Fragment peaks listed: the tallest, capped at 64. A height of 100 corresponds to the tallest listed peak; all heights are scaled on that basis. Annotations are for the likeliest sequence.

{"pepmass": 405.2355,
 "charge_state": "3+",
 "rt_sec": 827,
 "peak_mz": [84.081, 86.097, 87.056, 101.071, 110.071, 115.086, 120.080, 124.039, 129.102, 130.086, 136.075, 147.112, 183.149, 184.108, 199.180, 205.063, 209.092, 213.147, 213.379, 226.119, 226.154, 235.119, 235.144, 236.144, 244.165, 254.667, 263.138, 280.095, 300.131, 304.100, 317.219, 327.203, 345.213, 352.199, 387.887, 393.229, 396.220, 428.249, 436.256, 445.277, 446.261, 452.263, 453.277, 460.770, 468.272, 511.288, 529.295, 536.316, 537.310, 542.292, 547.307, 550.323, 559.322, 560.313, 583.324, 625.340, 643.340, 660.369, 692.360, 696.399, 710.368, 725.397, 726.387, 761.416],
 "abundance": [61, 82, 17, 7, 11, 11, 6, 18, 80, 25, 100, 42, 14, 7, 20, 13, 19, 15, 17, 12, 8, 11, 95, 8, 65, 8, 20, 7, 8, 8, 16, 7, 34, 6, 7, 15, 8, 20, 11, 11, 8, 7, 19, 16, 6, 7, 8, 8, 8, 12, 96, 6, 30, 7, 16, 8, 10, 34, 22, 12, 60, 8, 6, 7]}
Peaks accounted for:
147.112 y1
317.219 y3
445.277 y4
559.322 y5
660.369 y6
761.416 y7
550.323 y10^2
453.277 b4
129.102 y1-H2O
130.086 y1-NH3
428.249 y4-NH3
542.292 y5-NH3
643.340 y6-NH3
226.119 b2-NH3
436.256 b4-NH3
536.316 b5-H2O
537.310 b5-NH3
87.056 a1
300.131 int(NQG)
84.081 imm K-NH3
86.097 imm L/I
101.071 imm Q
Interpretation: NKPLTTNQGLK
Confidence: 0.99
Mods: none
Theoretical neutral mass: 1212.6826 Da
Precursor error: +1.7 ppm
Intensity explained: 38%
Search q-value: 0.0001
Precursor neutral mass: 1212.685 Da
Order taken from the database: K2-L4, G9-L10
Looks chimeric with: VYTTTPK, charge 2, m/z 405.22; its peaks: y2 244.165, b2 263.138, y3 345.213, y4 446.261, y5 547.307, y6 710.368

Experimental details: The sample derives from Maribacter sp. MAR_2009_72. Experimental condition: strain: MAR_2009_72 (DSM 29384); material: cells; medium: HaHa_100V with 0.3 g/L casamino acids; treatment: galactose; dose: 2 g/L; time: harvest at OD600 0.25. Cleaved with trypsin. The peptide ions were fragmented by HCD; the mass spectrometer was Q Exactive HF.